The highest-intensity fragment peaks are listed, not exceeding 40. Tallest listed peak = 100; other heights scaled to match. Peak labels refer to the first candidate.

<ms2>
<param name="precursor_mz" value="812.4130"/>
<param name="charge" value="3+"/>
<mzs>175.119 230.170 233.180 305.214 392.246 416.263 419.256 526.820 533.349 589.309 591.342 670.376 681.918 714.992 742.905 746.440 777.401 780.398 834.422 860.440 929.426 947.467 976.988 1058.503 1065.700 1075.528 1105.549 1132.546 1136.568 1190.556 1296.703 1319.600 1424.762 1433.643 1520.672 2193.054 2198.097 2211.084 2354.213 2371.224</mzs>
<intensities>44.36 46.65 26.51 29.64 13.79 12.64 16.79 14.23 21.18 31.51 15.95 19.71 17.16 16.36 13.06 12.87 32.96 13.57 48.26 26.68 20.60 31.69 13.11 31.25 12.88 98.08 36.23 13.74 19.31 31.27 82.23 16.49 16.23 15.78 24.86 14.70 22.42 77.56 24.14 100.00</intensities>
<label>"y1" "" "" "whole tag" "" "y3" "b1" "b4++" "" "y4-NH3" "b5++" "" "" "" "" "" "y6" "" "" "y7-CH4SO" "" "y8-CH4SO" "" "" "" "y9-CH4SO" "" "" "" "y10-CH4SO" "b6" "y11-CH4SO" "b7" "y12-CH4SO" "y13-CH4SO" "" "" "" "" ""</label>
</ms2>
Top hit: (+304.21)-NK(+304.21)SNEDQSM(+15.99)GNW(+3.99)QIR
Posterior probability: 0.90
Molecular formula: C88[13C]14H165N27[15N]4O35S
Error: +0.6 ppm
Backbone bonds with an ion: 8 of 14
Species: Mus musculus
Order not shown by the fragments: K2-N4, S8-M9, G10-W12, Q13-I14

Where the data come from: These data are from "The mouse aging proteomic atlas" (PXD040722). Biological source: Mus musculus. The sample: strain: C57BL/6J; genotype: wild type; mixed in run: ages 6, 15, 24 and 30 months. Digestion was done with trypsin. Measured on Orbitrap Fusion Lumos.